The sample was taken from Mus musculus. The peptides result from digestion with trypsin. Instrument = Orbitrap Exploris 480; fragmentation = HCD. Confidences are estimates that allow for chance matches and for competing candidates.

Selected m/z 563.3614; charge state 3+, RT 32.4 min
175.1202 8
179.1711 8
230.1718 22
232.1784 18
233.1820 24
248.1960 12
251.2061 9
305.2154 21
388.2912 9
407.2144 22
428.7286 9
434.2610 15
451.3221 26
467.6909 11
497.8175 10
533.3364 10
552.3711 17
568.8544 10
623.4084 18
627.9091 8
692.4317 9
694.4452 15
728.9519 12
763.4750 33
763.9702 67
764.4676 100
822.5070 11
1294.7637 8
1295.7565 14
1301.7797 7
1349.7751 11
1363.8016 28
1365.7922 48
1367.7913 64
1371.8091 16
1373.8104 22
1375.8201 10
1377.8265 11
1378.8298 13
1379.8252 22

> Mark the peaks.
305.22 -> whole tag, 434.26 -> b1, 451.32 -> y1, 497.82 -> b3^2, 533.34 -> b4^2, 552.37 -> y2, 568.85 -> b5^2, 623.41 -> y3, 627.91 -> y6^2, 694.45 -> y4, 822.51 -> y5

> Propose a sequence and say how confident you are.
  (tmtpro)-EK(tmtpro)QAATK(tmtpro) (very strong)

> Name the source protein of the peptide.
Myosin-11 (Myh11, O08638), residues 1836 to 1842.

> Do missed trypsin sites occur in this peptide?
Number missed: 1, directly after K2.

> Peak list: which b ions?
b1, b3, b4 and b5.

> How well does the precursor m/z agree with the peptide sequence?
By calculation the m/z is 563.3556, which means an error of +10.3 ppm.